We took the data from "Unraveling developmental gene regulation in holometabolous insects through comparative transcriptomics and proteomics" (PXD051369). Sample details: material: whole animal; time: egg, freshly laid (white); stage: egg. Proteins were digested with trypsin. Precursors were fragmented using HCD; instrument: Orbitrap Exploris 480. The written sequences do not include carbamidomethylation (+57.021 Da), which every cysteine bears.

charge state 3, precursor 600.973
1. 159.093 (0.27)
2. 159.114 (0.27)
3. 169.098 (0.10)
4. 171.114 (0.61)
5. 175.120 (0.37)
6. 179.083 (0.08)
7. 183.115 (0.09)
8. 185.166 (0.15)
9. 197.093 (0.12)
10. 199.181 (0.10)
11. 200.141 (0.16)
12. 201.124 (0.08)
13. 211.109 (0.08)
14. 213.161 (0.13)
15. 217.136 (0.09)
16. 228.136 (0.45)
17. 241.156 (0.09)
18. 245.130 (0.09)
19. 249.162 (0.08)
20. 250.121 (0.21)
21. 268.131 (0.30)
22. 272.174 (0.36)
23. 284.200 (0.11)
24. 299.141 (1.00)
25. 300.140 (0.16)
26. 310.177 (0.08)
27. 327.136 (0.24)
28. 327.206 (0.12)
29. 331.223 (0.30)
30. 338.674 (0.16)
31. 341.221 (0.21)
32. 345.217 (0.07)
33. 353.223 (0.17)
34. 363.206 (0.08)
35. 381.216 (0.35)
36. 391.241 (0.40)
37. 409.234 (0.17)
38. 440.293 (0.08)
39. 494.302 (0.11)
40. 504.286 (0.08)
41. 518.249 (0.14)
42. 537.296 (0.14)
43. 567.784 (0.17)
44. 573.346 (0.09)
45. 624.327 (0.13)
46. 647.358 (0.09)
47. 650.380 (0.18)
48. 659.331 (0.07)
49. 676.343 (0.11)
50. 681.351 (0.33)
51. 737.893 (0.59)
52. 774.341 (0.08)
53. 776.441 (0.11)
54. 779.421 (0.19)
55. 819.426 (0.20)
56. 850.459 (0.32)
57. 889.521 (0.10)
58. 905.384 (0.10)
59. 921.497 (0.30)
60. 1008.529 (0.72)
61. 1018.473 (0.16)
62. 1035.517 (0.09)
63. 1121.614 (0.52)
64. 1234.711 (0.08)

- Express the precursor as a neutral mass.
  Applying (m/z − 1.00728) × 3 yields 1799.897 Da.

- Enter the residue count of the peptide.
  14 residues long.

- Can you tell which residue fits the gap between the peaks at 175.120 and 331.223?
  The interval measures 156.103 and matches arginine (R), residue mass 156.101.

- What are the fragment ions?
  175.120 -> y1, 331.223 -> y2, 676.343 -> y5, 338.674 -> y5++, 518.249 -> y8++, 567.784 -> y9++, 624.327 -> y10++, 681.351 -> y11++, 737.893 -> y12++, 819.426 -> y13++, 327.136 -> b2, 774.341 -> y6-NH3, 905.384 -> y7-NH3, 1018.473 -> y8-NH3, 299.141 -> a2, 327.206 -> internal-NLV, 341.221 -> internal-LNL, 440.293 -> internal-LNLV, 504.286 -> internal-YLNL

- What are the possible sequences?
  YYLNLVLMDTEDRR (firm)

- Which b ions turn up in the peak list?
  b2.

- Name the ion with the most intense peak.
  The ion a2 gives the peak at m/z 299.141; it corresponds to the first 2 residues (YY), charge 1+, minus CO.

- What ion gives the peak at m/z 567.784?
  m/z 567.784 is assigned as y9++, that is, the last 9 residues (VLMDTEDRR), charge 2+.